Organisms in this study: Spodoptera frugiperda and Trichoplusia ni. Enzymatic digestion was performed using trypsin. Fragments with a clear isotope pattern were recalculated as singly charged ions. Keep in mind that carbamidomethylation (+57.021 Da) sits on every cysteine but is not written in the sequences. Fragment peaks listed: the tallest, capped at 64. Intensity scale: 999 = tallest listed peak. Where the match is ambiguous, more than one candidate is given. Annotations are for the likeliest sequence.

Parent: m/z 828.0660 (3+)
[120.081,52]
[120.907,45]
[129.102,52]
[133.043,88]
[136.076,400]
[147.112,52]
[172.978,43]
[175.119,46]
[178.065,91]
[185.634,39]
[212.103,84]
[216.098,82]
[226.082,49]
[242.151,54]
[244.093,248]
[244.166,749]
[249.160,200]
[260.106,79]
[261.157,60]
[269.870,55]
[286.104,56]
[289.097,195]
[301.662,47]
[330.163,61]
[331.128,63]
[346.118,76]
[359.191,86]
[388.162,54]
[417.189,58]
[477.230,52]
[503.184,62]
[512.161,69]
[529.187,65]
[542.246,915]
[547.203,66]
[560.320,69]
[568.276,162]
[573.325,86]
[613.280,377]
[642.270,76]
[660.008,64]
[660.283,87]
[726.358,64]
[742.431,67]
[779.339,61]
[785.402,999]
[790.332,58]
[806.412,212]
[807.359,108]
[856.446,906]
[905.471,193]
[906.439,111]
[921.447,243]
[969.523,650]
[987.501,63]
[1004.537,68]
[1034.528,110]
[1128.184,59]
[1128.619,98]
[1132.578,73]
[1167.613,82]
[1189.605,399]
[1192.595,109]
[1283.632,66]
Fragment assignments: 120.081 (immonium F); 129.102 (y1-H2O); 133.043 (immonium C(cam)); 136.076 (immonium Y); 147.112 (y1); 216.098 (a2); 226.082 (b2-H2O); 244.093 (b2); 244.166 (y2); 260.106 (int(VC)); 261.157 (int(IF)); 289.097 (int(CQ)); 330.163 (int(SEI)); 331.128 (b3); 346.118 (int(CQG)); 359.191 (y3); 388.162 (int(VCQ)); 529.187 (b5-H2O); 542.246 (int(PDTID)); 547.203 (b5); 573.325 (y5); 642.270 (b6-H2O); 660.283 (b6); 785.402 (y7); 790.332 (b7-NH3); 807.359 (b7); 856.446 (y8); 969.523 (y9); 1132.578 (y10); 1189.605 (y11)
Peptide call: NESSEIFVVCQGYIAPDTIDPK [near certain, 99%]
Calculated mass: 2481.1734 Da
Cleavages seen: 14 of 21
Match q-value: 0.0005
Observed mass: 2481.176 Da